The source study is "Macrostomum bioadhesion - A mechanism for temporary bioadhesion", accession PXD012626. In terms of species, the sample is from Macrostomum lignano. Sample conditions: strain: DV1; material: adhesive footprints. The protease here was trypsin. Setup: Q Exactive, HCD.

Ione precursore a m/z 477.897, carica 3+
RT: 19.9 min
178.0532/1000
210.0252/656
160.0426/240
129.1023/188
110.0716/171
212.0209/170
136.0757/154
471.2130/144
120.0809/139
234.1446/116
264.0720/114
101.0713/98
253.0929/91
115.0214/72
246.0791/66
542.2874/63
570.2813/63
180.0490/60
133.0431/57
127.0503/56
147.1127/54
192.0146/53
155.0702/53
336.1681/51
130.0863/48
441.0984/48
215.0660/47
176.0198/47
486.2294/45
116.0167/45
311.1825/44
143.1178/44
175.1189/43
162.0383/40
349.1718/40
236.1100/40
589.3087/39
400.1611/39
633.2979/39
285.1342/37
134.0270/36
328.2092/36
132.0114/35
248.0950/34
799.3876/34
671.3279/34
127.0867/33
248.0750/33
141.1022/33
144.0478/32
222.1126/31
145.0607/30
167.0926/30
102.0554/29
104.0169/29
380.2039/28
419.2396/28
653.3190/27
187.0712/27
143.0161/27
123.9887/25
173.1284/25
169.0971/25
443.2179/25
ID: [Carbamidomethyl]-RPC[Carbamidomethyl]VTQFHDSK (70%)
Interpreted peaks:
mz,ion
101.0713,immonium Q
110.0716,immonium H
120.0809,immonium F
129.1023,y1-H2O
130.0863,y1-NH3
133.0431,immonium C(cam)
147.1127,y1
234.1446,y2
236.1100,b3++
311.1825,b2
336.1681,b5++
349.1718,y3
400.1611,int FHD
443.2179,a3
471.2130,b3
486.2294,y4
542.2874,a4
570.2813,b4
633.2979,y5
653.3190,b5-H2O
671.3279,b5
799.3876,b6